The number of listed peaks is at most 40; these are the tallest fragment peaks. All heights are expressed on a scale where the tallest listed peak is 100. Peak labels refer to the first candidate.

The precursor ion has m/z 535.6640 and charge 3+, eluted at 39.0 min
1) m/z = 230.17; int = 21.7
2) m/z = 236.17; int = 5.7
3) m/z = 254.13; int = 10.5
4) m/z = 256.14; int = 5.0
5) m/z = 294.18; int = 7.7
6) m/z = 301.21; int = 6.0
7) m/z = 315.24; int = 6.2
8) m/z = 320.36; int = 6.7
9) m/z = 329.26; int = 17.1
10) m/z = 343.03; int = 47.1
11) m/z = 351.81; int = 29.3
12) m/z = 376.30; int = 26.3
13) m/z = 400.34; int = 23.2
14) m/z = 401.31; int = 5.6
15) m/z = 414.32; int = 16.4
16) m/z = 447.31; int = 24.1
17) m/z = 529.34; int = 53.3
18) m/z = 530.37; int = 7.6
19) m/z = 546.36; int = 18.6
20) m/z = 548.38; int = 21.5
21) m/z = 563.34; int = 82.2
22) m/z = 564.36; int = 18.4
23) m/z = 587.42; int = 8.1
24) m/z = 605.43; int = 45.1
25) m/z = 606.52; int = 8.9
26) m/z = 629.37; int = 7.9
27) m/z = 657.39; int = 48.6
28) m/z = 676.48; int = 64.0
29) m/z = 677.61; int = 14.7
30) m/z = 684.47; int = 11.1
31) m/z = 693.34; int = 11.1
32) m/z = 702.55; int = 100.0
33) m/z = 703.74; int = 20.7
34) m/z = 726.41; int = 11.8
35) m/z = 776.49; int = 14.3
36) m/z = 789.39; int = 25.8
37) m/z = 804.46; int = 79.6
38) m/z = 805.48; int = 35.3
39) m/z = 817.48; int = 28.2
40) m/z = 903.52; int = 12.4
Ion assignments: 376.30 = y1, 447.31 = y2, 548.38 = y3, 605.43 = y4, 702.55 = y5, 351.81 = y5²⁺, 329.26 = b1, 400.34 = b2, 563.34 = b3, 676.48 = b4, 804.46 = b5, 903.52 = b6, 529.34 = b8²⁺, 587.42 = y4-H2O, 684.47 = y5-H2O, 301.21 = a1, 564.36 = b3+i, 606.52 = y4+i, 677.61 = b4+i, 703.74 = y5+i, 805.48 = b5+i
Shortlist: {"(tmt)-VAYLQVPGTAK(tmt)": "very strong, 99%"}
PTMs: a TMT 6/10/11-plex tag on the N-terminus and a TMT 6/10/11-plex tag on K11 | Intensity explained: 70% | Protein: Calcium-activated chloride channel regulator 1 (Clca1, Q9D7Z6) | Residues: 551-561 | Precursor neutral mass: 1603.970 Da | Order not shown by the fragments: none

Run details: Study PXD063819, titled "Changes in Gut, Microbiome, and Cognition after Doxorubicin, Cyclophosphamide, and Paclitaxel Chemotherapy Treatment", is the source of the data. Material from Mus musculus was analysed. The proteins underwent trypsin digestion. Instrument for these spectra: Orbitrap Eclipse. Fragment masses are of low resolution, good to about 0.5 m/z.